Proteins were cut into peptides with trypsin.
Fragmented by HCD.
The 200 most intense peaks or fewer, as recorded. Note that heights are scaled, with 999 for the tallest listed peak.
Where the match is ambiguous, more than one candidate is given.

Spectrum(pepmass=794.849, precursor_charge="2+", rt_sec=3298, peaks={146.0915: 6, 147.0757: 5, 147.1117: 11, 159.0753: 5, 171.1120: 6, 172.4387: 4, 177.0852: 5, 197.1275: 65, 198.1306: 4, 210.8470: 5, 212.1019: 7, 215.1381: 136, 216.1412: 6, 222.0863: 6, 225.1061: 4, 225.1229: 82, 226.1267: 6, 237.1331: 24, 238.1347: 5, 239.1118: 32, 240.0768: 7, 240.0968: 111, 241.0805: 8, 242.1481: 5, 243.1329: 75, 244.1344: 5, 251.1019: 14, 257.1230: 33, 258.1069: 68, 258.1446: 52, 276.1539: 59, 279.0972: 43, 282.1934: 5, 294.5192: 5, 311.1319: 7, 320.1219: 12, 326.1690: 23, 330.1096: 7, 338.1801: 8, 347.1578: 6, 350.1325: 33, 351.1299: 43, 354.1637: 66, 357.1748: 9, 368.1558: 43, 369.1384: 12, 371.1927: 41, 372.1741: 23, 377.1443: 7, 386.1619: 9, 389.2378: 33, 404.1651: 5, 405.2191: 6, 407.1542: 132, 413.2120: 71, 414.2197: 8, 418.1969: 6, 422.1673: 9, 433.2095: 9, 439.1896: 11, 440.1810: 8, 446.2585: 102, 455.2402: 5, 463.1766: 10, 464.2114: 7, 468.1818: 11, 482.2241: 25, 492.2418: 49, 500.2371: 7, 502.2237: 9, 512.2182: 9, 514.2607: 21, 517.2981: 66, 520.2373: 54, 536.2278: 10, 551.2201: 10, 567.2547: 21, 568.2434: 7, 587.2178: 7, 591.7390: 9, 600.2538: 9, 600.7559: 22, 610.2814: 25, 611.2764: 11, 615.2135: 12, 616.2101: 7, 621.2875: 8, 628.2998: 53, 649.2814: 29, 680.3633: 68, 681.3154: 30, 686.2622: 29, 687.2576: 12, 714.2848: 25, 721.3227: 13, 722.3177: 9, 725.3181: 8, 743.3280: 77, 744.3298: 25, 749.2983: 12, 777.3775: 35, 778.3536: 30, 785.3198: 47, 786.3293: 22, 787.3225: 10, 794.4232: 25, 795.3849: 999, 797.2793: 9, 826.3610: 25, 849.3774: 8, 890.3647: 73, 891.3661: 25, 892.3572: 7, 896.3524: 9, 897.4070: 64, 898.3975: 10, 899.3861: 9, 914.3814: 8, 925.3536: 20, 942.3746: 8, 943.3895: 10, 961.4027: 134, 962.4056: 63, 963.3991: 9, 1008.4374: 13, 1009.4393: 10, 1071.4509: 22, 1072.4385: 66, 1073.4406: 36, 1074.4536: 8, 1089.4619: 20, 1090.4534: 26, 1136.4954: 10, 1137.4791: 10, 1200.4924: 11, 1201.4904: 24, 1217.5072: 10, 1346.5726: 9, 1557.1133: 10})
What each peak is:
* 159.0753 = y2-H2O
* 177.0852 = y2
* 215.1381 = a2
* 216.1412 = a2 13C
* 225.1229 = b2-H2O
* 226.1267 = b2-H2O 13C
* 237.1331 = internal HV
* 238.1347 = internal HV 13C
* 239.1118 = internal TH
* 240.0968 = internal EQ-H2O
* 243.1329 = b2
* 244.1344 = b2 13C
* 257.1230 = internal QQ
* 258.1069 = internal EQ
* 258.1446 = y3-H2O
* 276.1539 = y3
* 338.1801 = internal THV
* 354.1637 = b3-H2O
* 371.1927 = internal LEQ
* 372.1741 = b3
* 413.2120 = y4
* 414.2197 = y4 13C
* 468.1818 = internal DNTH
* 482.2241 = b4-H2O
* 500.2371 = b4
* 514.2607 = y5
* 536.2278 = y10-H2O 2+
* 600.2538 = y11-H2O 2+
* 600.7559 = y11-NH3 2+
* 610.2814 = b5-H2O
* 611.2764 = b5-NH3
* 628.2998 = b5
* 681.3154 = b6-H2O
* 721.3227 = y13-H2O 2+
* 725.3181 = y7-H2O
* 743.3280 = y7
* 744.3298 = y7 13C
* 826.3610 = y8-CH4SO
* 890.3647 = y8
* 891.3661 = y8 13C
* 897.4070 = y9-CH4SO
* 943.3895 = b8-H2O
* 961.4027 = b8
* 962.4056 = b8 13C
* 1071.4509 = y10-H2O
* 1072.4385 = y10-NH3
* 1073.4406 = y10-NH3 13C
* 1089.4619 = y10
* 1200.4924 = y11-NH3
* 1217.5072 = y11
* 1346.5726 = y12
Match: ELEQQAM(ox)DNTHVGT (confidence 0.99)
Elemental formula: C63H101N19O27S
Backbone bonds with an ion: 11 of 13
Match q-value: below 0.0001
Precursor neutral mass: 1587.683 Da
Order taken from the database: E1-L2, G13-T14